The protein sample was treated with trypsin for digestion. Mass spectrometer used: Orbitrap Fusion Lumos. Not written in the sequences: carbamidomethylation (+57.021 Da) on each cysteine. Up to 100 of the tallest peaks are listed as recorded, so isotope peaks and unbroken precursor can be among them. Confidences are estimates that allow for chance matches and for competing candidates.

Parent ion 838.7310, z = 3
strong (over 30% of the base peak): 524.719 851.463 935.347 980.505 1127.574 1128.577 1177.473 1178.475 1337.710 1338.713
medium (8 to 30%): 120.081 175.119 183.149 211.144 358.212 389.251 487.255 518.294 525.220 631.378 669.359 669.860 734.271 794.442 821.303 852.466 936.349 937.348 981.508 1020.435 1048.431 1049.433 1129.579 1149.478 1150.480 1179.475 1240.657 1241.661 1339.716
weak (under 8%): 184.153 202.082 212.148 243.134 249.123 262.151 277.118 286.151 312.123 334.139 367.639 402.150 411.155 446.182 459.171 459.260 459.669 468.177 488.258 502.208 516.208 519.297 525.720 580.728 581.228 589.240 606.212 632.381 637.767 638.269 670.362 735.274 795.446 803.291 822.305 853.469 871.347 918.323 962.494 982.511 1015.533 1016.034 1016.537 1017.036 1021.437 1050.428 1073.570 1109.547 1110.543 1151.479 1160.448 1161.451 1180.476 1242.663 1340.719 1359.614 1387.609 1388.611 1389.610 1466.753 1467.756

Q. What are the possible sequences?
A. RECCQSNLEPLFEGYIETLR (99%)

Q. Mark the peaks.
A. 175.119 -> y1 | 389.251 -> y3 | 518.294 -> y4 | 631.378 -> y5 | 794.442 -> y6 | 851.463 -> y7 | 980.505 -> y8 | 1127.574 -> y9 | 1240.657 -> y10 | 1337.710 -> y11 | 669.359 -> y11++ | 1466.753 -> y12 | 286.151 -> b2 | 446.182 -> b3 | 606.212 -> b4 | 734.271 -> b5 | 367.639 -> b5++ | 821.303 -> b6 | 411.155 -> b6++ | 935.347 -> b7 | 468.177 -> b7++ | 1048.431 -> b8 | 524.719 -> b8++ | 1177.473 -> b9 | 589.240 -> b9++ | 637.767 -> b10++ | 1387.609 -> b11 | 962.494 -> y8-H2O | 803.291 -> b6-H2O | 402.150 -> b6-H2O++ | 918.323 -> b7-NH3 | 459.171 -> b7-H2O++ | 516.208 -> b8-NH3++ | 1160.448 -> b9-NH3 | 580.728 -> b9-NH3++ | 1020.435 -> a8 | 1149.478 -> a9 | 1359.614 -> a11 | 183.149 -> int. PL-CO | 202.082 -> int. SN | 211.144 -> int. PL | 243.134 -> int. LE | 249.123 -> int. FE-CO | 277.118 -> int. FE | 334.139 -> int. FEG | 358.212 -> int. PLF | 487.255 -> int. EPLF | 120.081 -> immonium F | 184.153 -> int. PL-CO isotope | 212.148 -> int. PL isotope | 459.669 -> b7-H2O++ isotope | 488.258 -> int. EPLF isotope | 519.297 -> y4 isotope | 525.220 -> b8++ isotope | 525.720 -> b8++ 2nd isotope | 581.228 -> b9-NH3++ isotope | 632.381 -> y5 isotope | 638.269 -> b10++ isotope | 669.860 -> y11++ isotope | 670.362 -> y11++ 2nd isotope | 735.274 -> b5 isotope | 795.446 -> y6 isotope | 822.305 -> b6 isotope | 852.466 -> y7 isotope | 853.469 -> y7 2nd isotope | 936.349 -> b7 isotope | 937.348 -> b7 2nd isotope | 981.508 -> y8 isotope | 982.511 -> y8 2nd isotope | 1021.437 -> a8 isotope | 1049.433 -> b8 isotope | 1050.428 -> b8 2nd isotope | 1128.577 -> y9 isotope | 1129.579 -> y9 2nd isotope | 1150.480 -> a9 isotope | 1151.479 -> a9 2nd isotope | 1161.451 -> b9-NH3 isotope | 1178.475 -> b9 isotope | 1179.475 -> b9 2nd isotope | 1180.476 -> b9 3rd isotope | 1241.661 -> y10 isotope | 1242.663 -> y10 2nd isotope | 1338.713 -> y11 isotope | 1339.716 -> y11 2nd isotope | 1340.719 -> y11 3rd isotope | 1388.611 -> b11 isotope | 1389.610 -> b11 2nd isotope | 1467.756 -> y12 isotope

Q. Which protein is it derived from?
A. Keratin, type II cuticular Hb6 (KRT86, O43790), residues 144 to 163; it is shared, with other genes numbering 1.

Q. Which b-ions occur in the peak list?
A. b2, b3, b4, b5, b6, b7, b8, b9, b10 and b11.